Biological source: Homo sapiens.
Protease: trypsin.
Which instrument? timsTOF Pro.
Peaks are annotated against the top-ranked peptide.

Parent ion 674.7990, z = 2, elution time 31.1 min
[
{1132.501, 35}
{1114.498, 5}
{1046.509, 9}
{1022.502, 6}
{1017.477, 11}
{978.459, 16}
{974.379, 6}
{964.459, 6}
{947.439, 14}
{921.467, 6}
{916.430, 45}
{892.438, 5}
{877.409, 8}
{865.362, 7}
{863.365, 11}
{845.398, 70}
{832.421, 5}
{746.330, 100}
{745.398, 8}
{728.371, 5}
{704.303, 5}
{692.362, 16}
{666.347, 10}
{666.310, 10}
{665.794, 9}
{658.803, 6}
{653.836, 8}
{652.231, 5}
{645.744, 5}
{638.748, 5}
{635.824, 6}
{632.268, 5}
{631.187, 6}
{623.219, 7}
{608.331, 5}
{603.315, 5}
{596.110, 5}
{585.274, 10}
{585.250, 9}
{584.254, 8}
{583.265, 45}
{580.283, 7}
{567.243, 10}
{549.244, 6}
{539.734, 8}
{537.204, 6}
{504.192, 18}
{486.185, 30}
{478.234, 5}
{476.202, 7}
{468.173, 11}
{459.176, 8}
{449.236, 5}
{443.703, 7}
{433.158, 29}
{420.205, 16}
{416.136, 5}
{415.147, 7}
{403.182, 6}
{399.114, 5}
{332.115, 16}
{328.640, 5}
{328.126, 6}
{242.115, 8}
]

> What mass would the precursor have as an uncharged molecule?
1347.583 Da, obtained as 2 × (m/z − 1.00728).

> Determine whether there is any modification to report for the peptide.
Yes, list propionamide on C9.

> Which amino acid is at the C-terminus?
Arginine, written R.

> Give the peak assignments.
420.205 -> y3+ | 583.265 -> y4+ | 746.330 -> y5+ | 845.398 -> y6+ | 916.430 -> y7+ | 1017.477 -> y8+ | 1132.501 -> y9+ | 332.115 -> b3+ | 433.158 -> b4+ | 504.192 -> b5+ | 403.182 -> y3-NH3+ | 1114.498 -> y9-H2O+ | 415.147 -> b4-H2O+ | 486.185 -> b5-H2O+ | 585.250 -> b6-H2O+ | 476.202 -> a5+ | 665.794 -> precursor-H2O++

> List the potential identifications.
#1 SEDTAVYYC[Propionamide]AR: 0.99